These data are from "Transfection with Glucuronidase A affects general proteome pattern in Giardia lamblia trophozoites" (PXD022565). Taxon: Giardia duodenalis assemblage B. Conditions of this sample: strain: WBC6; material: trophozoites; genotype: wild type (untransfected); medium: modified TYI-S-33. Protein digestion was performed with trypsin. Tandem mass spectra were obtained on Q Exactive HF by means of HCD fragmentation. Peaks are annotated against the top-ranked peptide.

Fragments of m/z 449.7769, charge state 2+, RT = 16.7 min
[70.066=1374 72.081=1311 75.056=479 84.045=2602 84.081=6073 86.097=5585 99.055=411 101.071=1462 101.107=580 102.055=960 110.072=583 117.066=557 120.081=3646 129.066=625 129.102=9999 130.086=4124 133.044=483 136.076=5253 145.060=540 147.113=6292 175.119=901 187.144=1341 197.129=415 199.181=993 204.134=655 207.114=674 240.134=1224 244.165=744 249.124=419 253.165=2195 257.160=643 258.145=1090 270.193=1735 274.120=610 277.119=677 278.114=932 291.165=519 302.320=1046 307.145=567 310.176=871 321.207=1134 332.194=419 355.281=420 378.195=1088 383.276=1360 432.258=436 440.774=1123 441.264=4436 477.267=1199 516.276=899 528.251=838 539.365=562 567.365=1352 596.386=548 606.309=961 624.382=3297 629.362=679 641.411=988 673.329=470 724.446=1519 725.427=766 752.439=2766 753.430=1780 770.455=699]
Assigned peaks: 70.066 is imm. P; 84.045 is imm. Q-NH3; 84.081 is imm. K-NH3; 86.097 is imm. L/I; 101.071 is imm. Q; 101.107 is imm. K; 129.102 is y1-H2O; 130.086 is y1-NH3; 147.113 is y1; 253.165 is b2-NH3; 257.160 is y2-H2O; 258.145 is y2-NH3; 270.193 is b2; 332.194 is y3; 355.281 is a3; 383.276 is b3; 440.774 is precursor-H2O(2+); 441.264 is precursor-NH3(2+); 516.276 is y5; 539.365 is a5; 567.365 is b5; 596.386 is a6; 624.382 is b6; 629.362 is y6; 724.446 is a7; 752.439 is b7
Ranked matches:
  IRLPSGQK (99%)
PTMs: none
Calculated monoisotopic mass: 897.5396 Da
Error: -0.4 ppm
Residues whose order the peaks leave open: I1-R2, P4-S5